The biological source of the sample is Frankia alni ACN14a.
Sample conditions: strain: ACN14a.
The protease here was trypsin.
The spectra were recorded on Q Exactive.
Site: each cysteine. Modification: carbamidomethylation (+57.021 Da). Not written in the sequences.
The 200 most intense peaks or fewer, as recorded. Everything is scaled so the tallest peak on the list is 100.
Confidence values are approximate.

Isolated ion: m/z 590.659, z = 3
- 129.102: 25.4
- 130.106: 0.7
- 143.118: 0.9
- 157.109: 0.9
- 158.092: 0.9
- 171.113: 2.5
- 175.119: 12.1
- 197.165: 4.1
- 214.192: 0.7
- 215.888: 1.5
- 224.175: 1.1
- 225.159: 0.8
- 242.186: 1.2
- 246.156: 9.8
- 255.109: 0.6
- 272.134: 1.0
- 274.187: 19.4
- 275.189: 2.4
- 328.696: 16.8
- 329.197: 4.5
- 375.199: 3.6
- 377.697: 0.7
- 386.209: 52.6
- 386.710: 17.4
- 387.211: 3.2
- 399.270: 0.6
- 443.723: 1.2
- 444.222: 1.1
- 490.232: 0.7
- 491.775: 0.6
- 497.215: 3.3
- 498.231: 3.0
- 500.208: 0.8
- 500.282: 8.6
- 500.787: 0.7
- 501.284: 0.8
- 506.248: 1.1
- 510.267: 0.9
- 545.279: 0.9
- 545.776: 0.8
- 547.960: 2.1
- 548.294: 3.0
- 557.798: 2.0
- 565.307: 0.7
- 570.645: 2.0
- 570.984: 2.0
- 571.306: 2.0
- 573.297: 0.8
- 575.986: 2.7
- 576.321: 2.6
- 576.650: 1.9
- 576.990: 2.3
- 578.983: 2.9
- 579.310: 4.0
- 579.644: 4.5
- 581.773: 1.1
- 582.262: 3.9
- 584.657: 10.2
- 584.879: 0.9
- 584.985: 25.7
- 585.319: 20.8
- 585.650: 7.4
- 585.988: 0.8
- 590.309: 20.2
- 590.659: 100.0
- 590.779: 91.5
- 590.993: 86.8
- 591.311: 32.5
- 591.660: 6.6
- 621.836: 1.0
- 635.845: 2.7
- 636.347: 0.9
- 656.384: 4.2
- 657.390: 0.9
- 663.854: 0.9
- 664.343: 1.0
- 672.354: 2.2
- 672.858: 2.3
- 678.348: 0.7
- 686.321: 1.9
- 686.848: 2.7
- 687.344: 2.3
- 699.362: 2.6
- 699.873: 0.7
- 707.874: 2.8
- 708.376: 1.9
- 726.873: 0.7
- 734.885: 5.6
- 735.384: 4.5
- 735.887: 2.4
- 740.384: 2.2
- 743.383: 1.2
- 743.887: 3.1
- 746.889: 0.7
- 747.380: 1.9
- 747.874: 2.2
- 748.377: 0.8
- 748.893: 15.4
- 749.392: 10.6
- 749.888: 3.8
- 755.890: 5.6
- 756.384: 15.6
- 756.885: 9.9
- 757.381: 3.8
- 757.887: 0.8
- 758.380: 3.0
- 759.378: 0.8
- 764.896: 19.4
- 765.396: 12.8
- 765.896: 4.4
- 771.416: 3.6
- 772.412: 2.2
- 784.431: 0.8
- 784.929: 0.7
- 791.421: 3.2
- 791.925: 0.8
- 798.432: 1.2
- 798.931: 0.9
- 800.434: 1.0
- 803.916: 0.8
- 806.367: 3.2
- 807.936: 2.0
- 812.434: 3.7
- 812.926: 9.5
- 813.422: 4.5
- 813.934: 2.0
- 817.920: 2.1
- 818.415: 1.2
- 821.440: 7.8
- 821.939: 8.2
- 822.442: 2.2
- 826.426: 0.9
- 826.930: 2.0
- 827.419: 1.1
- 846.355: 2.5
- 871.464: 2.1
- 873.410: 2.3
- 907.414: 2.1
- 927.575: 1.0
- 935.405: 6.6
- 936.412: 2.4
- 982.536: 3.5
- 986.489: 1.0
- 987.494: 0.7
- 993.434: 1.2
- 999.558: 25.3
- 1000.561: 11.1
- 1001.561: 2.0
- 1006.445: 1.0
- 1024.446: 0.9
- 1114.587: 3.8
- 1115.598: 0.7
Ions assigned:
  175.119 y1 +R
  274.187 y2 +V
  500.282 y4 +PE
  656.384 y5 +R
  328.696 y5^2
  771.416 y6 +D
  386.209 y6^2
  443.723 y7^2 +D
  571.306 y9^2 +VR
  621.836 y10^2 +T
  672.354 y11^2 +T
  707.874 y12^2 +A
  764.896 y13^2 +N
  510.267 y13^3
  821.440 y14^2 +I
  547.960 y14^3
  242.186 b2 +KI
  999.558 b9
  1114.587 b10 +D
  557.798 b10^2
  635.845 b11^2 +R
  748.893 b13^2 +PE
  798.432 b14^2 +V
  157.109 y1-H2O
  158.092 y1-NH3
  377.697 y6-NH3^2
  699.362 y12-NH3^2
  755.890 y13-H2O^2
  756.384 y13-NH3^2
  812.434 y14-H2O^2
  812.926 y14-NH3^2
  224.175 b2-H2O
  225.159 b2-NH3
  982.536 b9-NH3
  491.775 b9-NH3^2
  740.384 b13-NH3^2
  214.192 a2
  584.657 precursor-H2O^3
  584.985 precursor-NH3^3
  590.659 precursor^3
  272.134 internal RD
  498.231 internal DRPE
  275.189 y2 iso1
  329.197 y5^2 iso1
  386.710 y6^2 iso1
  387.211 y6^2 iso2
  444.222 y7^2 iso1
  501.284 y4 iso1
  548.294 y14^3 iso1
  585.319 precursor-NH3^3 iso1
  585.650 precursor-NH3^3 iso2
  585.988 precursor-NH3^3 iso3
  590.993 precursor^3 iso1
  636.347 b11^2 iso1
  657.390 y5 iso1
  672.858 y11^2 iso1
  708.376 y12^2 iso1
  749.392 b13^2 iso1
  749.888 b13^2 iso2
  756.885 y13-NH3^2 iso1
  757.381 y13-NH3^2 iso2
  757.887 y13-NH3^2 iso3
  765.396 y13^2 iso1
  765.896 y13^2 iso2
  798.931 b14^2 iso1
  813.422 y14-NH3^2 iso1
  821.939 y14^2 iso1
  822.442 y14^2 iso2
  1000.561 b9 iso1
  1001.561 b9 iso2
  1115.598 b10 iso1
Best candidate: KINATTVRDDRPEVR (99%)
Chemical formula: C73H128N26O25
Bonds covered: 12 of 14
Species: Frankia alni
Observed mass: 1768.955 Da
Order not fixed by the main ion series: V7-R8, P12-E13